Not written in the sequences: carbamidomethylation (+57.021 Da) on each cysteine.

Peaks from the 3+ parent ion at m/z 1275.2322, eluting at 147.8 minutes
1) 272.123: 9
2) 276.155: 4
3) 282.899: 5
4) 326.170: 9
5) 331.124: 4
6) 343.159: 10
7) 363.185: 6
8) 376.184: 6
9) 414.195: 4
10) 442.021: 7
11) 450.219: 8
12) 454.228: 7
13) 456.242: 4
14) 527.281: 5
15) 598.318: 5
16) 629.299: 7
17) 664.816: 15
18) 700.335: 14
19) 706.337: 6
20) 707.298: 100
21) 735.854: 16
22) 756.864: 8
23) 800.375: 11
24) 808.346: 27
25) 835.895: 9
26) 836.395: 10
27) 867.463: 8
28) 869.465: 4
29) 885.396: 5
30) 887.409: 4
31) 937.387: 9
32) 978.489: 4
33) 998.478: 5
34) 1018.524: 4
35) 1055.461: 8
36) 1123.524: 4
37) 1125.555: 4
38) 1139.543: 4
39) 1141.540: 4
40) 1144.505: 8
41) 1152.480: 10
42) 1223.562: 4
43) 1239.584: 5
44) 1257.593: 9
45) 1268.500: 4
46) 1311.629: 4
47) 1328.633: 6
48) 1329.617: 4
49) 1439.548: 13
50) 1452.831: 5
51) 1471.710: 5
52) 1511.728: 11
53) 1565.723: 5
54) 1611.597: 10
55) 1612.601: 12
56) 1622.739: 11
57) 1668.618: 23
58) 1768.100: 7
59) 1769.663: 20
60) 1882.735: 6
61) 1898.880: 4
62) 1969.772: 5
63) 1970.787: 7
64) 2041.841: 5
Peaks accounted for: y2 +EK = 276.16, y3 +S = 363.19, y4 +S = 450.22, y6 +PC = 707.30, y7 +T = 808.35, y8 +E = 937.39, y10 +SQ = 1152.48, y13 +GDD = 1439.55, y15 +GD = 1611.60, y16 +G = 1668.62, y17 +T = 1769.66, y18 +L = 1882.74, y19 +S = 1969.77, b8 = 800.38, b12 = 1144.51, b13 +I = 1257.59, b14 +A = 1328.63, b11-H2O = 1055.46, b13-H2O = 1239.58, internal AAE = 272.12, internal PLD = 326.17, internal DQS = 331.12, internal AAAE = 343.16, internal PLDQ = 454.23, y15 13C = 1612.60, y19 13C = 1970.79
Ranking:
1) ASTPLDQSDSAAIAAAEALASLTGGDGDDSQETPCSSEK (highly likely)
Elemental formula: C153H247N43O69S
Theoretical neutral mass: 3822.6861 Da
Bond coverage: 17 of 38
Protein: Testis specific protein Y-linked (tspy, A0A671W5N5)
Protein's organism: Sparus aurata
Order taken from the database: A1-S8, D9-A12, A15-A20, G25-D26, G27-D29, S30-Q31, P34-C35, E38-K39
Likely interfering peptide: IFDYLYLGSEWNAANFEELQK, 2+, precursor 1275.62. Ions: b3 = 376.18, y8 = 978.49, y13 = 1565.72, y14 = 1622.74, y16 = 1898.88

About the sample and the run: Species of origin: Sparus aurata. Sample conditions: material: skin mucus; treatment: repeated net-handling. Protease used: trypsin. The measurements were made on Q Exactive.